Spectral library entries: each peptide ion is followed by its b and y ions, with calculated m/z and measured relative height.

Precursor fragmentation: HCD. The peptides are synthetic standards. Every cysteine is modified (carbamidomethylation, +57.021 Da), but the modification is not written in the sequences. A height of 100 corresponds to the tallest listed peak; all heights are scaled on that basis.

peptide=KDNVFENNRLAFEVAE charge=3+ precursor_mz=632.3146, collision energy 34
148.060 100 y1
219.098 69 y2
244.129 9 b2
318.166 2 y3
358.172 5 b3
457.241 10 b4
559.273 9 b9(2+)
604.309 4 b5
615.815 8 b10(2+)
651.333 33 b11(2+)
724.868 30 b12(2+)
733.352 4 b6
789.389 98 b13(2+)
838.923 16 b14(2+)
847.394 1 b7
874.442 4 b15(2+)
1117.538 2 b9
1230.623 1 b10
1291.628 2 y11
1301.660 2 b11
1577.771 1 b13

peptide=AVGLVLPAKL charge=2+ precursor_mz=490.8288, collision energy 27
132.102 25 y1
171.113 41 b2
228.134 22 b3
260.197 9 y2
341.218 18 b4
428.287 58 y4
541.371 31 y5
640.439 30 y6
810.545 100 y8

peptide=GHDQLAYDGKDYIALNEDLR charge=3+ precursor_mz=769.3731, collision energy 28
175.119 7 y1
195.088 51 b2
288.203 62 y2
310.115 18 b3
380.203 1 y6(2+)
393.182 1 b7(2+)
403.230 5 y3
438.173 17 b4
472.264 1 y8(2+)
532.273 8 y4
543.254 4 b10(2+)
551.257 26 b5
600.768 34 b11(2+)
622.294 28 b6
646.315 35 y5
675.357 3 y11(2+)
682.299 29 b12(2+)
703.867 17 y12(2+)
738.841 21 b13(2+)
759.400 44 y6
761.381 9 y13(2+)
774.360 15 b14(2+)
785.358 16 b7
830.437 100 y7
830.902 9 b15(2+)
842.912 10 y14(2+)
878.431 24 y15(2+)
900.385 20 b8
934.973 13 y16(2+)
943.521 32 y8
952.445 1 b17(2+)
957.406 8 b9
999.002 9 y17(2+)
1009.958 11 b18(2+)
1056.516 38 y18(2+)
1085.501 3 b10
1106.584 17 y9
1200.528 2 b11
1221.611 21 y10
1363.591 3 b12
1406.727 2 y12
1476.675 2 b13
1521.754 2 y13